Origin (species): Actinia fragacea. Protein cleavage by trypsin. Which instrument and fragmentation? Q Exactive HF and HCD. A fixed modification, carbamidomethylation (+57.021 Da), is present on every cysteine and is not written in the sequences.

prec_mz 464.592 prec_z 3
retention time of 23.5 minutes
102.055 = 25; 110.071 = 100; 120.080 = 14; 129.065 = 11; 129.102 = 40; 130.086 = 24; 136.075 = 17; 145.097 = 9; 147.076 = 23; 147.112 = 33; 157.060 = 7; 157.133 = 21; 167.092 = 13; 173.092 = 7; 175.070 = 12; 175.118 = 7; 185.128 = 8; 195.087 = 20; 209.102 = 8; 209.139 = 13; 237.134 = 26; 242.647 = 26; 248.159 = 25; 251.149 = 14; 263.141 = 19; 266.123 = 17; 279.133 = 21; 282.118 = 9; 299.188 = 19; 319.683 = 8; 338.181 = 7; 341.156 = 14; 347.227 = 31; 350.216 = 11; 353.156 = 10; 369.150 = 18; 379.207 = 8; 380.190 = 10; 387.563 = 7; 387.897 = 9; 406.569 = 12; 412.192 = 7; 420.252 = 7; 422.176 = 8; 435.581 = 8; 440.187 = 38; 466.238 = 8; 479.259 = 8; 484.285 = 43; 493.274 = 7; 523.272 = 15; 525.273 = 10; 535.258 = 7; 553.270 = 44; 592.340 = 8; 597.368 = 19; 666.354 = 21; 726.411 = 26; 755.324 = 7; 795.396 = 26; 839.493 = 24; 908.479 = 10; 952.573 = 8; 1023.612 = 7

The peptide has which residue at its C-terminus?
Lysine, written K.

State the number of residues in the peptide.
Length: 13 residues.

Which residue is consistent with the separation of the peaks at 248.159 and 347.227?
Peak-to-peak difference 99.068; matches valine (V), residue mass 99.068.

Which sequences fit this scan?
SSGHAILEIHVTK
How sure: firm

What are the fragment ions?
imm E (102.06) | imm H (110.07) | y(1)-18 (129.10) | y(1)-17 (130.09) | a(2) (147.08) | y(1) (147.11) | b(2)-18 (157.06) | int AI-28 (157.13) | int GH-28 (167.09) | b(2) (175.07) | int AI (185.13) | int GH (195.09) | int HA (209.10) | int HV-28 (209.14) | int HV (237.13) | y(4)^2+ (242.65) | y(2) (248.16) | int IH (251.15) | int GHA (266.12) | int SGH (282.12) | y(5)^2+ (299.19) | int HVT (338.18) | a(4) (341.16) | y(3) (347.23) | int IHV (350.22) | int SGHA (353.16) | b(4) (369.15) | int GHAI (379.21) | int EIH (380.19) | y(10)^3+ (387.56) | y(10)^3+ isotope (387.90) | y(11)^3+ (406.57) | a(5) (412.19) | y(7)^2+ (420.25) | b(5)-18 (422.18) | y(12)^3+ (435.58) | b(5) (440.19) | int EIHV (479.26) | y(4) (484.29) | int LEIH (493.27) | b(10)^2+ (523.27) | a(6) (525.27) | b(6)-18 (535.26) | b(6) (553.27) | y(5) (597.37) | b(7) (666.35) | y(6) (726.41) | b(8) (795.40) | y(7) (839.49) | b(9) (908.48) | y(8) (952.57) | y(9) (1023.61)